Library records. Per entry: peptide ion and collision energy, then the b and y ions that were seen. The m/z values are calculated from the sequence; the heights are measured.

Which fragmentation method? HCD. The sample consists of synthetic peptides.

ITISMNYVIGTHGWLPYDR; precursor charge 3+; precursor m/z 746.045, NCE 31
175.119 / 555 = y1, 215.139 / 966 = b2, 415.255 / 42 = b4, 453.209 / 59 = y3, 522.257 / 148 = y8^2, 550.262 / 1000 = y4, 601.291 / 240 = y10^2, 657.833 / 467 = y11^2, 663.346 / 341 = y5, 707.367 / 233 = y12^2,
788.899 / 281 = y13^2, 845.920 / 419 = y14^2, 849.425 / 166 = y6, 906.447 / 639 = y7, 911.441 / 301 = y15^2, 954.957 / 976 = y16^2, 1011.499 / 408 = y17^2, 1043.506 / 304 = y8, 1062.023 / 183 = y18^2, 1144.553 / 179 = y9,
1201.575 / 788 = y10, 1314.659 / 508 = y11, 1413.727 / 171 = y12

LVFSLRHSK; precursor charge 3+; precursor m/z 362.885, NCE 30
147.113 / 225 = y1, 213.160 / 176 = b2, 234.145 / 265 = y2, 320.698 / 46 = y5^2, 364.214 / 297 = y6^2, 371.204 / 97 = y3, 437.748 / 1000 = y7^2, 487.283 / 308 = y8^2, 527.305 / 115 = y4, 640.389 / 251 = y5,
727.421 / 891 = y6, 874.489 / 217 = y7

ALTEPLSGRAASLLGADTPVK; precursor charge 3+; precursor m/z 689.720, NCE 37
147.113 / 359 = y1, 185.128 / 610 = b2, 246.181 / 143 = y2, 286.176 / 273 = b3, 343.234 / 1000 = y3, 344.187 / 17 = y7^2, 400.729 / 13 = y8^2, 415.219 / 23 = b4, 444.282 / 549 = y4, 559.309 / 75 = y5,
625.356 / 26 = b6, 630.346 / 64 = y6, 634.354 / 23 = b13^2, 678.386 / 55 = y14^2, 687.367 / 417 = y7, 721.902 / 179 = y15^2, 778.444 / 121 = y16^2, 800.451 / 131 = y8, 826.970 / 818 = y17^2, 891.491 / 99 = y18^2,
911.489 / 10 = b19^2, 913.535 / 31 = y9, 942.015 / 188 = y19^2, 1000.567 / 54 = y10, 1071.604 / 12 = y11, 1142.642 / 20 = y12, 1154.616 / 24 = b12, 1267.700 / 52 = b13, 1442.796 / 14 = y15

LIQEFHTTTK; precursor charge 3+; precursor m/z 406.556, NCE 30
147.113 / 1000 = y1, 227.175 / 230 = b2, 248.160 / 356 = y2, 294.161 / 142 = y5^2, 349.208 / 141 = y3, 450.256 / 685 = y4, 496.246 / 266 = y8^2, 552.788 / 245 = y9^2, 587.315 / 308 = y5, 734.383 / 363 = y6,
863.426 / 522 = y7